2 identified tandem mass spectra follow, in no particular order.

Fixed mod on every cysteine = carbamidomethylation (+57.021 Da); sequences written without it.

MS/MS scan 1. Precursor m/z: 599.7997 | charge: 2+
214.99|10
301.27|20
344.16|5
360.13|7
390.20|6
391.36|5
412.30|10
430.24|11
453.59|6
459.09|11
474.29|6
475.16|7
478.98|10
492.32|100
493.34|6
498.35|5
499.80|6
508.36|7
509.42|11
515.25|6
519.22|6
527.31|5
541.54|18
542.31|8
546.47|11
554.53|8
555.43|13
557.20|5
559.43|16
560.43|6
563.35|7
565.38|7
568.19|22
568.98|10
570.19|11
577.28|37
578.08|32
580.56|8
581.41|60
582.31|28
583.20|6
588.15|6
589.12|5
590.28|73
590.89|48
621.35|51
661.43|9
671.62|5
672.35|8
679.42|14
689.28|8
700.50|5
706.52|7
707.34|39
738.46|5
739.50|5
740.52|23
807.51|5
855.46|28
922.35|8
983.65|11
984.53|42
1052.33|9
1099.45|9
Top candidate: VDEDLEPTFK(+6) (probable, 95%)
Mods: a heavy SILAC label on K10
Chemical formula: C47[13C]6H81N11O20
Bond coverage: 5 of 9
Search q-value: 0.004
Neutral mass: 1197.585 Da
Fragment annotation: 214.99: b(2)+; 344.16: b(3)+; 459.09: b(4)+; 498.35: y(4)+; 590.89: prec-H2O++; 740.52: y(6)+; 855.46: y(7)+; 984.53: y(8)+; 1099.45: y(9)+

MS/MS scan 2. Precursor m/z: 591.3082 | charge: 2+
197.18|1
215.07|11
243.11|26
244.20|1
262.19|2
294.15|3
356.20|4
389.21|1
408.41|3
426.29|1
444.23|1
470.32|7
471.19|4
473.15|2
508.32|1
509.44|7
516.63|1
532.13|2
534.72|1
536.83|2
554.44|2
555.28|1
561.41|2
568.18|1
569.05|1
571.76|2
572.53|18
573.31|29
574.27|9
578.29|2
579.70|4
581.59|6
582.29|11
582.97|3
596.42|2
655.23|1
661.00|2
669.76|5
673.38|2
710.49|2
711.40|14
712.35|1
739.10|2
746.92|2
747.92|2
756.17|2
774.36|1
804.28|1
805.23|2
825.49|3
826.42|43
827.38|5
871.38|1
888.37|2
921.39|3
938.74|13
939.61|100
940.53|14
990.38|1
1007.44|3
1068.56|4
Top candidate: IEIDDSTNLR(+6) (confident, 99%)
Mods: a heavy SILAC label on R10
Chemical formula: C42[13C]6H82N14O20
Bond coverage: 7 of 9
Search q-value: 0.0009
Neutral mass: 1180.602 Da
Fragment annotation: 215.07: a(2)+; 243.11: b(2)+; 294.15: y(2)+; 356.20: b(3)+; 408.41: y(3)+; 470.32: y(8)++; 509.44: y(4)+; 582.29: prec-H2O++; 711.40: y(6)+; 712.35: y(6)+ M+1; 826.42: y(7)+; 827.38: y(7)+ M+1; 921.39: y(8)-H2O+; 939.61: y(8)+; 940.53: y(8)+ M+1; 1068.56: y(9)+

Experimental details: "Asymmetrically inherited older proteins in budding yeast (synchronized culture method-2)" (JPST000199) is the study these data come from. This sample is of Saccharomyces cerevisiae origin. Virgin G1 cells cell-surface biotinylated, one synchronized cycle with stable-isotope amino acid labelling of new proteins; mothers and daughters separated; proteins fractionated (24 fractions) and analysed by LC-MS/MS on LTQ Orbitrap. The sample: run type: fraction series; material: daughter cells; time: one synchronized cell cycle from virgin G1 cells; fraction: 1. Peptides were generated by digestion with trypsin. Source instrument: LTQ Orbitrap. The fragment scans are low resolution (about ±0.5 m/z).